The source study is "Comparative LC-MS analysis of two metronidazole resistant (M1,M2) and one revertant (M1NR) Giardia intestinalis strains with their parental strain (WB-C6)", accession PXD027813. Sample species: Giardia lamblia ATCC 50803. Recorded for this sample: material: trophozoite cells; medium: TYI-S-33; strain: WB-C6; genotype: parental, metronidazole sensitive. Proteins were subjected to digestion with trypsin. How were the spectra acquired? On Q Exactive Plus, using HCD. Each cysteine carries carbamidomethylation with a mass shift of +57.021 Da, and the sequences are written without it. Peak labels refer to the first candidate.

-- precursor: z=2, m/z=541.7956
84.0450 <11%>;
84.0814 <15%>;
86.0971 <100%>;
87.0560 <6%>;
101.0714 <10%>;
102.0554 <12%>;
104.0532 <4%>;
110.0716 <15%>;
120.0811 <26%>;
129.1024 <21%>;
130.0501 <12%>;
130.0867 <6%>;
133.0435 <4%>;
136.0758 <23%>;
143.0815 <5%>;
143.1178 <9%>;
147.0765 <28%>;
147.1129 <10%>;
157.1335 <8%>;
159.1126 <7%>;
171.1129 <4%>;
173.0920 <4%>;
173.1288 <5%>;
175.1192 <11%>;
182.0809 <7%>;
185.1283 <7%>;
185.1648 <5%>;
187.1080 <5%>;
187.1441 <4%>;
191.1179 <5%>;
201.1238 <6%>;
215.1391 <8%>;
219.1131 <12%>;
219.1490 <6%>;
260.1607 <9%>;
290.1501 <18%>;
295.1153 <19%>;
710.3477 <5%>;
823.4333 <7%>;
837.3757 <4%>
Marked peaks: {"L/I immonium": 86.10, "y1": 147.08, "H immonium": 110.07, "y1-NH3": 130.05, "Q-NH3 immonium": 84.05, "Q immonium": 101.07, "y2": 260.16, "b8": 823.43, "b7": 710.35}
Call: TGVDHTVILQ
Chance of being right: 60%